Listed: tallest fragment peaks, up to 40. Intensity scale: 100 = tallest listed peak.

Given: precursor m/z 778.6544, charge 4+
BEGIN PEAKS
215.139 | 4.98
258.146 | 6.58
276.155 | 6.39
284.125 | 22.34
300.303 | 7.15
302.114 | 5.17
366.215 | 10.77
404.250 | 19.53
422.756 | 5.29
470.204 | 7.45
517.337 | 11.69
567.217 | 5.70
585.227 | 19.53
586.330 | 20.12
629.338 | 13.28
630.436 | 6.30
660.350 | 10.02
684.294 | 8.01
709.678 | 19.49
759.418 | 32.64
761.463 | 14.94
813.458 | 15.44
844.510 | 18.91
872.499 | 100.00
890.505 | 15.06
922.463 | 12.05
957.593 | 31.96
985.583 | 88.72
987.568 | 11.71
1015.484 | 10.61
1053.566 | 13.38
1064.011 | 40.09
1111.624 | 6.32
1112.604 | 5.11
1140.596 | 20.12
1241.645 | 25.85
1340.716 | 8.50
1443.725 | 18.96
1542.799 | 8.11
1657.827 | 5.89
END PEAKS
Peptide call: AAFVRDVLLPGEWDVCVTSYEMLIKEK
Probability: 99%
Elemental formula: C142H223N33O41S2 | Error: +2.1 ppm | Cleavages seen: 18 of 26 | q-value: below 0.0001 | Organism: Mus musculus | Observed mass: 3110.588 Da
Peak assignments:
- y2, 276.155
- y3, 404.250
- y4, 517.337
- y6, 761.463
- y7, 890.505
- y8, 1053.566
- y9, 1140.596
- y10, 1241.645
- y11, 1340.716
- y12, 1443.725
- y13, 1542.799
- y14, 1657.827
- y15^2+, 922.463
- y17^2+, 1015.484
- y18^2+, 1064.011
- y18^3+, 709.678
- b6, 660.350
- b7, 759.418
- b8, 872.499
- b9, 985.583
- y2-H2O, 258.146
- a8, 844.510
- a9, 957.593
- int. PGE, 284.125
- int. WD, 302.114
- int. PGEW, 470.204

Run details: organism=Mus musculus. The digesting enzyme was trypsin. Acquisition details: instrument Q Exactive HF-X, fragmentation HCD.